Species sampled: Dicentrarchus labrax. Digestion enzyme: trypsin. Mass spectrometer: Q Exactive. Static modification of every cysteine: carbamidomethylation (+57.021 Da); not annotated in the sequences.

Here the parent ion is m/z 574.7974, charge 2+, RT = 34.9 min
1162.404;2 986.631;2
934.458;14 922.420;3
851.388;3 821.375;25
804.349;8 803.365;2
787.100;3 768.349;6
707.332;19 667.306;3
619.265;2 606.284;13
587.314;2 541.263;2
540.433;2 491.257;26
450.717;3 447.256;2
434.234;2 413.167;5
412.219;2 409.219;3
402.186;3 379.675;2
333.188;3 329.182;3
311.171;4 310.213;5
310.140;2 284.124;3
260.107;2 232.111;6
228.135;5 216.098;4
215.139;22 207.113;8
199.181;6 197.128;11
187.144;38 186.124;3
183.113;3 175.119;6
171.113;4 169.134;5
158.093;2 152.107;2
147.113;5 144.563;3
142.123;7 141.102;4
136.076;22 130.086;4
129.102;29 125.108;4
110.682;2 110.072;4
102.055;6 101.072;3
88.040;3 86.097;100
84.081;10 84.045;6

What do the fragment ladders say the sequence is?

The precursor ion at m/z 574.7974 carries charge 2+, so its neutral mass is 1147.580 Da.

y series, C-terminal end first, starting from the mass of water plus a proton (19.018):
y1 175.119: +156.101 = R
y3 333.188: +158.069 = possibly A + S, or G + T (order not shown)
y4 434.234: +101.046 = T
y5 491.257: +57.023 = G
y6 606.284: +115.027 = D
y7 707.332: +101.048 = T
y8 821.375: +114.043 = N
y9 934.458: +113.083 = L/I
Last y ion to whole peptide (MH+): 214.13 = possibly L/I + T (order not shown)

Result: (214.13 Da)LNTDGT(158.069 Da)R, incomplete where a mass is shown. L = Leu or Ile.

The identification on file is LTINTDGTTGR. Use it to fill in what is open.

214.13: LT, 214.132 by calculation
158.069: TG, 158.069 by calculation
Its calculated mass is 1147.583 Da, and the precursor gives 1147.580.

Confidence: 0.99
Assignments: 86.097 is imm L/I | 187.144 is a2 | 491.257 is y5 | 821.375 is y8 | 215.139 is b2 | 707.332 is y7 | 934.458 is y9 | 606.284 is y6 | 197.128 is b2-H2O | 804.349 is y8-NH3 | 175.119 is y1 | 310.213 is b3-H2O | 228.135 is internal IN | 311.171 is internal TIN-H2O | 216.098 is internal NT | 333.188 is y3 | 402.186 is y8-H2O 2+ | 329.182 is internal TIN | 88.040 is imm D | 803.365 is y8-H2O | 434.234 is y4 | 158.093 is y1-NH3